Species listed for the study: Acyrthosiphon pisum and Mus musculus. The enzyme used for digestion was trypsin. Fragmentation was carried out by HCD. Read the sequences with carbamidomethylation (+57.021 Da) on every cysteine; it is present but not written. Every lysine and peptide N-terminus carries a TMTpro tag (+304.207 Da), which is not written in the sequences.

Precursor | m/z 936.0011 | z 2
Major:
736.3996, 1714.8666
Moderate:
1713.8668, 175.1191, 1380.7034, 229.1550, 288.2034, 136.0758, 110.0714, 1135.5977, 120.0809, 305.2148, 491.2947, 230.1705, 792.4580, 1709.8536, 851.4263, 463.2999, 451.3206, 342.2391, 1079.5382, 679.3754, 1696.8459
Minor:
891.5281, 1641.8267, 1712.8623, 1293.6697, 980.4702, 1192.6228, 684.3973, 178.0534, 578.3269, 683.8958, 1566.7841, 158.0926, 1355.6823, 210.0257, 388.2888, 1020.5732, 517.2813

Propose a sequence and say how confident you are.
#1 WSTLVEDYGVELR | 99%

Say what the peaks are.
mz,ion
136.0758,immonium Y
158.0926,y(1)-17
175.1191,y(1)
288.2034,y(2)
305.2148,whole tag
463.2999,a(1)
491.2947,b(1)
578.3269,b(2)
679.3754,b(3)
736.3996,y(6)
792.4580,b(4)
851.4263,y(7)
891.5281,b(5)
980.4702,y(8)
1020.5732,b(6)
1079.5382,y(9)
1135.5977,b(7)
1192.6228,y(10)
1293.6697,y(11)
1355.6823,b(9)
1380.7034,y(12)